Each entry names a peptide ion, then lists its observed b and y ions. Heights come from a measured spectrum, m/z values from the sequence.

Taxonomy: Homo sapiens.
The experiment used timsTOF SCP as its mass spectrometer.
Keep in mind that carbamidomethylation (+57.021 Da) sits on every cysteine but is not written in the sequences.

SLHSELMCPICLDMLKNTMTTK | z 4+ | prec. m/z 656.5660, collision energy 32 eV
(958.412, 19) <b8>,
(936.518, 40) <y8>,
(833.422, 81) <y14++>,
(823.434, 15) <y7>,
(798.381, 32) <b7>,
(784.896, 20) <y13++>,
(728.354, 42) <y12++>,
(695.339, 100) <y6>,
(667.341, 26) <b6>,
(581.296, 31) <y5>,
(554.257, 24) <b5>,
(425.214, 32) <b4>,
(399.694, 69) <b7++>,
(349.208, 53) <y3>,
(338.182, 52) <b3>,
(291.152, 27) <y5++>

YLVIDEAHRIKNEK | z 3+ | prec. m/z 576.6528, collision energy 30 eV
(1239.644, 13) <y10>,
(1097.574, 26) <b9>,
(924.537, 38) <y7>,
(787.478, 17) <y6>,
(782.944, 37) <y13++>,
(733.377, 23) <b6>,
(726.902, 100) <b12++>,
(726.402, 81) <y12++>,
(676.868, 41) <y11++>,
(631.377, 31) <y5>,
(620.326, 75) <y10++>,
(562.812, 43) <y9++>,
(518.293, 26) <y4>,
(498.291, 34) <y8++>,
(489.307, 13) <b4>,
(462.772, 69) <y7++>,
(390.198, 60) <y3>,
(376.223, 42) <b3>,
(277.155, 54) <b2>,
(276.155, 36) <y2>

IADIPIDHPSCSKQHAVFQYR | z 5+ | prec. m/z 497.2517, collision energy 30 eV
(1176.627, 16) <y9>,
(1048.532, 16) <y8>,
(986.976, 12) <y16++>,
(920.474, 66) <y7>,
(872.920, 22) <y14++>,
(804.391, 52) <y13++>,
(783.415, 81) <y6>,
(755.865, 23) <y12++>,
(712.378, 100) <y5>,
(712.349, 26) <y11++>,
(632.333, 16) <y10++>,
(613.309, 71) <y4>,
(524.770, 21) <y8++>,
(466.241, 13) <y3>,
(460.741, 23) <y7++>,
(392.211, 32) <y6++>,
(338.182, 23) <y2>,
(300.155, 31) <b3>

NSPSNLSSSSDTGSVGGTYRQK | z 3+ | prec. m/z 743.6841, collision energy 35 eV
(1153.596, 52) <y11>,
(1052.548, 66) <y10>,
(1014.485, 85) <y20++>,
(995.527, 46) <y9>,
(965.959, 62) <y19++>,
(922.443, 55) <y18++>,
(908.495, 32) <y8>,
(865.421, 69) <y17++>,
(809.426, 44) <y7>,
(808.879, 60) <y16++>,
(765.363, 63) <y15++>,
(721.847, 95) <y14++>,
(634.815, 49) <y12++>,
(613.294, 39) <b6>,
(594.336, 65) <y4>,
(577.302, 61) <y11++>,
(526.778, 36) <y10++>,
(500.210, 52) <b5>,
(454.751, 74) <y8++>,
(431.272, 100) <y3>,
(386.167, 82) <b4>,
(299.135, 22) <b3>